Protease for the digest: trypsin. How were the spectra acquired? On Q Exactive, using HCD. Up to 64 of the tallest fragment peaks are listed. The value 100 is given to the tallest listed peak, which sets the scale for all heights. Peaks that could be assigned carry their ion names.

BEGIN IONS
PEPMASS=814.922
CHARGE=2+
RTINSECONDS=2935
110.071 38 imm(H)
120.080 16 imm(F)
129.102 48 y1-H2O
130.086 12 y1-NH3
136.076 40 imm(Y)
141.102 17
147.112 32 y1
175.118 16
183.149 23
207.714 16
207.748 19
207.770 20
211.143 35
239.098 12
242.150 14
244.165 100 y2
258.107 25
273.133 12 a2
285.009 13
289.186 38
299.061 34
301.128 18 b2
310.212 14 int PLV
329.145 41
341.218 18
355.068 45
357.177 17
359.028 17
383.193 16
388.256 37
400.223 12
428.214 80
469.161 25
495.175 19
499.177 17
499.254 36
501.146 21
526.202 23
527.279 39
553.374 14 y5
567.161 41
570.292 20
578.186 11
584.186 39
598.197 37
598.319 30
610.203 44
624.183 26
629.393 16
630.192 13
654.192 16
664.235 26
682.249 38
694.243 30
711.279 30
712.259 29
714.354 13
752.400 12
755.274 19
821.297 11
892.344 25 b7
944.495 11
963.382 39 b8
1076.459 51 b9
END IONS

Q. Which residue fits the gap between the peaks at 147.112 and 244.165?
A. The spacing comes out at 97.053. That corresponds to proline (P), residue mass 97.053.

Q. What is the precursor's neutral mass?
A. 1627.829 Da, from (m/z − 1.00728) × 2.

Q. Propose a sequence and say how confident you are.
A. HYEDEFAAIPLVPK
P(correct): 0.99

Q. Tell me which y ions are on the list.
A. y1, y2 and y5.

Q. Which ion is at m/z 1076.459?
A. The signal at m/z 1076.459 is annotated b9: the first 9 residues (HYEDEFAAI), charge 1+.